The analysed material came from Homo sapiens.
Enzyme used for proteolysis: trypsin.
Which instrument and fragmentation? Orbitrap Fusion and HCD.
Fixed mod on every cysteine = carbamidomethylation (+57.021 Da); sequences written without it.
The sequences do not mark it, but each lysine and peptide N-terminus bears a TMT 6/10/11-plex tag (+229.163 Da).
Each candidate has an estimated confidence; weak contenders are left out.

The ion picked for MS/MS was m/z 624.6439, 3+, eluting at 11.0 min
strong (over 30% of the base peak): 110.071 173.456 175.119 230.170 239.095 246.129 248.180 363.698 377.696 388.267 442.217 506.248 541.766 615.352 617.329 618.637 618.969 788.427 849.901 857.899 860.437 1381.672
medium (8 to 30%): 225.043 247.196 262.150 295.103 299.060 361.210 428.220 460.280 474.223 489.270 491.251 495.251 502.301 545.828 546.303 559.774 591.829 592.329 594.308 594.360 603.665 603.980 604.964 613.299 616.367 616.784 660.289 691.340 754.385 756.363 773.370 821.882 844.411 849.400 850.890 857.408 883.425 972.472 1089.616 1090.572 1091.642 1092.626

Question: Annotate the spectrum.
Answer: y1 +R at 175.119, y3 +CR at 491.251, y3++ at 246.129, y8++ at 495.251, y9++ +E at 559.774, y12++ +QQH at 756.363, b1 +M at 361.210, b2 +Q at 489.270, b3 +Q at 617.329, b4 +H at 754.385, b4++ at 377.696, b5 +E at 883.425, b5++ at 442.217, b6++ +Q at 506.248, b7++ +A at 541.766, b10 +LAD at 1381.672, b10++ at 691.340, b12++ +CR at 849.400, y3-NH3 at 474.223, y5-NH3 at 660.289, y6-NH3 at 773.370, y7-NH3 at 844.411, y8-NH3 at 972.472, precursor-H2O+++ at 618.637, precursor-NH3+++ at 618.969, imm H at 110.071, tag ion at 230.170, b12++ isotope at 849.901

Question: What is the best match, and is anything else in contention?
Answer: MQQHEQALADCRR, probability 99%

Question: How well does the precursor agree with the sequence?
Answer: m/z calculated: 624.6437. Resulting error: +0.3 ppm.

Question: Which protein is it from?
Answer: E3 ubiquitin-protein ligase CHIP (STUB1, Q9UNE7), residues 73 to 85.